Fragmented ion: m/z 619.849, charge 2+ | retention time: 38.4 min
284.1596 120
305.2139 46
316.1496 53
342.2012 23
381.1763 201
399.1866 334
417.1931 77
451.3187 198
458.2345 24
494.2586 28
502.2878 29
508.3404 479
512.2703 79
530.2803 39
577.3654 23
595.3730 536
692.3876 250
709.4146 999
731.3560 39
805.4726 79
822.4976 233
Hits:
1) DISTLNSGK[TMTpro], firm, 99%
Chemical formula: C46[13C]7H92N12[15N]2O19 | Monoisotopic mass: 1237.6839 Da | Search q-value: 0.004 | Order taken from the database: D1-S3
Fragment ions:
305.2139,whole tag
316.1496,b3
399.1866,b4-H2O
417.1931,b4
451.3187,y1
502.2878,a5
508.3404,y2
512.2703,b5-H2O
530.2803,b5
577.3654,y3-H2O
595.3730,y3
692.3876,y4-NH3
709.4146,y4
731.3560,b7
805.4726,y5-NH3
822.4976,y5

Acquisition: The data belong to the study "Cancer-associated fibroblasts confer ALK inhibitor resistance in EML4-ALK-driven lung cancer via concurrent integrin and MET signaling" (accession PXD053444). Organism of origin: Homo sapiens. Proteins were proteolysed with trypsin. Tandem mass spectra were obtained on Q Exactive.